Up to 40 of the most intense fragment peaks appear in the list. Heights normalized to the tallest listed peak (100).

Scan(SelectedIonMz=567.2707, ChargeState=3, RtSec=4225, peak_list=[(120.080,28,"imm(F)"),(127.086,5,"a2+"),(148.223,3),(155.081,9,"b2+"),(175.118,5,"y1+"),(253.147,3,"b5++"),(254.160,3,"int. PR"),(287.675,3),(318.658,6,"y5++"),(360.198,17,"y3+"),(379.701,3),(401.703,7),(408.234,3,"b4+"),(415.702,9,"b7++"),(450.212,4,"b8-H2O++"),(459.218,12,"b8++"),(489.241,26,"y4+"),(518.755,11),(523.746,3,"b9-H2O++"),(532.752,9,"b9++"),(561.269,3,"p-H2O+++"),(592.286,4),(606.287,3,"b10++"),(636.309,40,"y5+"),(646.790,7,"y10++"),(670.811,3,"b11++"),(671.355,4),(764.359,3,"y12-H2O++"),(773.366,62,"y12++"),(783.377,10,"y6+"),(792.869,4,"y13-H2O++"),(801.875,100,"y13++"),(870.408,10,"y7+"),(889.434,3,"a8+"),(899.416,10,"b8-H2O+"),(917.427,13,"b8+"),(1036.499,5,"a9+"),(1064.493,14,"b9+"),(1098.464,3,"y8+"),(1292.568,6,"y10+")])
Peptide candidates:
- PGPRPPC(nem)SFFEANR - 99%
Modified residues: N-ethylmaleimide on C7
Formula: C76H110N22O21S
Theoretical neutral mass: 1698.7937 Da
Explained intensity: 93%
Bonds covered: 11 of 13
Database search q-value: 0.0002
Measured neutral mass: 1698.790 Da
Peptide ends: one end was not made by the enzyme
Order not fixed by the main ion series: P3-R4, A12-N13

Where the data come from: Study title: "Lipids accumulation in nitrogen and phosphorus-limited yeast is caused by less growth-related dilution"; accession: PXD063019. Species listed for the study: Yarrowia lipolytica and Rhodotorula toruloides. Sample conditions: strain: IFO0880; material: cells; method: label-free data-dependent acquisition, Orbitrap Fusion Lumos. The digestion used trypsin. These are HCD spectra.